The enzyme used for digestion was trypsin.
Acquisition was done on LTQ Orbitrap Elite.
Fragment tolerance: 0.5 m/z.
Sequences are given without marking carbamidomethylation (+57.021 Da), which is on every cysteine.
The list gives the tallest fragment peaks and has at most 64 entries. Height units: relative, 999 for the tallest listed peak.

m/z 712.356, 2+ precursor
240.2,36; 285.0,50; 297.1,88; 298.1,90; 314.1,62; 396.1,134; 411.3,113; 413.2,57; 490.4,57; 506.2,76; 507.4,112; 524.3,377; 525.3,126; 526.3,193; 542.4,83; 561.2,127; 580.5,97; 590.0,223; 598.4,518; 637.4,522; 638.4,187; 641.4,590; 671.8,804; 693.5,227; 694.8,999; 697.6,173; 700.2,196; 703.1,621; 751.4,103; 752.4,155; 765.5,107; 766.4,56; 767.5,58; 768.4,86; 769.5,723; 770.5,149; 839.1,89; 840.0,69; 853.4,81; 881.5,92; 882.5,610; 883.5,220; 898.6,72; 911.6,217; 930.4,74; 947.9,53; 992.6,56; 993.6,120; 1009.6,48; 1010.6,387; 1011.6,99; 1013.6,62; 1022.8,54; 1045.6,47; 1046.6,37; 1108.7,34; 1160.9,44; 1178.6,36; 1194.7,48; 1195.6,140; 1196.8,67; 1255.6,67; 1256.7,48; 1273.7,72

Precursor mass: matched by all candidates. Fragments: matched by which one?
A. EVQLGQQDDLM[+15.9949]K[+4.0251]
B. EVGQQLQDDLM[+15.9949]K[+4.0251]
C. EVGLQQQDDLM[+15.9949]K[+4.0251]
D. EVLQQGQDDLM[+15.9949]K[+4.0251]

Answer: B
Compare the matched b and y ions: 10 for A, 14 for B, 10 for C and 11 for D.

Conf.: firm
Assigned peaks:
y2	298.1
b4-H2O	396.1
y3	411.3
b5-H2O	524.3
y4	526.3
b5	542.4
y10^2	598.4
b6-H2O	637.4
y5	641.4
parent-H2O^2	703.1
y6-H2O	751.4
y6-NH3	752.4
b7-H2O	765.5
y6	769.5
y6 isotope	770.5
b8-NH3	881.5
y7	882.5
y7 isotope	883.5
b8	898.6
y8-H2O	992.6
y8-NH3	993.6
y8	1010.6
y8 isotope	1011.6
b9	1013.6
b10-H2O	1108.7
y10-NH3	1178.6
y10	1195.6
y10 isotope	1196.8
b11-H2O	1255.6
b11	1273.7